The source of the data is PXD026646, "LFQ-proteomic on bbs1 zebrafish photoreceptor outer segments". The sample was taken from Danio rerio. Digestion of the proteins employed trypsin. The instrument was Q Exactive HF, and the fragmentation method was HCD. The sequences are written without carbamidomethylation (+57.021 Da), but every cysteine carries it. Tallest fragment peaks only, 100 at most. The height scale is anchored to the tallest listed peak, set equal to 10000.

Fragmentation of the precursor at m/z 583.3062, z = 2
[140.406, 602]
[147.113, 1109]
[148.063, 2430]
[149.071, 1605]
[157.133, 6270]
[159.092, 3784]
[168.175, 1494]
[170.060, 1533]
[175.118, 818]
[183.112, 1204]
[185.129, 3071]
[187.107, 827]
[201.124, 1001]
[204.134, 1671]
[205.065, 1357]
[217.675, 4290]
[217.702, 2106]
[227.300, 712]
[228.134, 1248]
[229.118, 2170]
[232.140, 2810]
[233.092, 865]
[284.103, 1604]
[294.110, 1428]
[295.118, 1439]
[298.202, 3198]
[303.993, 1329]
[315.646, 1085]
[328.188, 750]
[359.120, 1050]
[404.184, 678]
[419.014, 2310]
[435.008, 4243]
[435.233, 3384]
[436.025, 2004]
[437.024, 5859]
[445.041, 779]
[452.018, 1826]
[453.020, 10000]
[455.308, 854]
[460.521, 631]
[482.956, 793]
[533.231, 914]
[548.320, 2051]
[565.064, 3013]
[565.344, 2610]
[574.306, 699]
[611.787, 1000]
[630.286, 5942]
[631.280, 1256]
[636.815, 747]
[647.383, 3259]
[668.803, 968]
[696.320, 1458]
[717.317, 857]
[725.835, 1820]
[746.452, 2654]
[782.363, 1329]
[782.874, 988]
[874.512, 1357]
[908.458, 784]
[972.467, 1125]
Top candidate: M(+15.99)GSQVVIPYR
Match probability: 90%
Other candidates: n/a
Modifications: oxidation on M1; Chemical formula: C51H84N14O15S; Bonds covered: 7 of 9; Source protein: NADH dehydrogenase [ubiquinone] 1 alpha subcomplex subunit 9, mitochondrial (ndufa9a, A8E515); Protein positions: 78-87; Taxon: Danio rerio; Observed mass: 1164.598 Da; Order not shown by the fragments: M1-G2, P8-Y9
Ion assignments:
y3	435.233
y5	647.383
y6	746.452
y4	548.320
b2	205.065
y7	874.512
y1	175.118